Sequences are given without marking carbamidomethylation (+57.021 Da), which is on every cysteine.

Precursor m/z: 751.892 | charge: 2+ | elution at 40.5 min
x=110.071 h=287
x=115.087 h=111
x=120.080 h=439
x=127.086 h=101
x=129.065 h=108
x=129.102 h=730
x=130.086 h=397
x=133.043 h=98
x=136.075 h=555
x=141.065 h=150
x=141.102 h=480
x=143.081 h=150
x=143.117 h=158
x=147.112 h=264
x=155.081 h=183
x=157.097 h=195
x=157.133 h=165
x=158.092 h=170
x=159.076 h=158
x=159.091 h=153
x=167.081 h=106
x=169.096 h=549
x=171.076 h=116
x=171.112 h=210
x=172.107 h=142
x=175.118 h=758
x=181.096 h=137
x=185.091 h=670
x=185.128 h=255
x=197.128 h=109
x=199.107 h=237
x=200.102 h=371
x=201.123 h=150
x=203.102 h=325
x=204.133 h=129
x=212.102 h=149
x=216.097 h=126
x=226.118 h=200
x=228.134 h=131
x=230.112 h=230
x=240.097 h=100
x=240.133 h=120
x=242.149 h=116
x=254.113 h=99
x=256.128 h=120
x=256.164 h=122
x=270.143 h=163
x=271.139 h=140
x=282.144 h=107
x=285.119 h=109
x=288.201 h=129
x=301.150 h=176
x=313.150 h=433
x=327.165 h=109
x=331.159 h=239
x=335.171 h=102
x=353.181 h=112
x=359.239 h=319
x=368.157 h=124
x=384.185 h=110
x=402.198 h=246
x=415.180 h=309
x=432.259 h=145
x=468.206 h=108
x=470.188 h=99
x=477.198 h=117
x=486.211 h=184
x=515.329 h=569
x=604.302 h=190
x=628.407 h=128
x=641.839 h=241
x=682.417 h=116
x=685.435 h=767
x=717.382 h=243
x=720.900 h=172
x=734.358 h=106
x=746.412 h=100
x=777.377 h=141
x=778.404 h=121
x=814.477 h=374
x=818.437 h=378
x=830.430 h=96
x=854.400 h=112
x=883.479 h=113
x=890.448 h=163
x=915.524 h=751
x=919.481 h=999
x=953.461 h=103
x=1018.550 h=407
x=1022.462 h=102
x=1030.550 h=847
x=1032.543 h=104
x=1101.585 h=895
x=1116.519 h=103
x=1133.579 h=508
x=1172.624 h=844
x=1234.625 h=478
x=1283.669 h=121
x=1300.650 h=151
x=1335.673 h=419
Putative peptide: TTQAADTEGLGVALR
Confidence: 99%
PTMs: none; Elemental formula: C62H107N19O24; Calculated monoisotopic mass: 1501.7736 Da; Intensity explained: 37%; Protein match: H(+)-exporting diphosphatase (PTTT1_LOCUS30834, A0A8J9T6J0); Residues: 86-100; Protein's organism: Phaeodactylum tricornutum; Measured neutral mass: 1501.769 Da; Residues whose order the peaks leave open: G11-V12
Fragment assignments:
y1: 175.118
y2: 288.201
y3: 359.239
y5: 515.329
y6: 628.407
y7: 685.435
y8: 814.477
y9: 915.524
y10: 1030.550
y11: 1101.585
y12: 1172.624
b2: 203.102
b3: 331.159
b4: 402.198
y1-NH3: 158.092
y13-H2O++: 641.839
b2-H2O: 185.091
b3-H2O: 313.150
b4-H2O: 384.185
int GLG: 228.134
int QAA: 271.139
int TQA: 301.150

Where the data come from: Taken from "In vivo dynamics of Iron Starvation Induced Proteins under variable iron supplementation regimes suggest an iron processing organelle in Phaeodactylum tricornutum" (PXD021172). The sample derives from Phaeodactylum tricornutum. The sample: material: cells. Peptides were generated by digestion with trypsin. Measurements were performed with Q Exactive Plus as the instrument.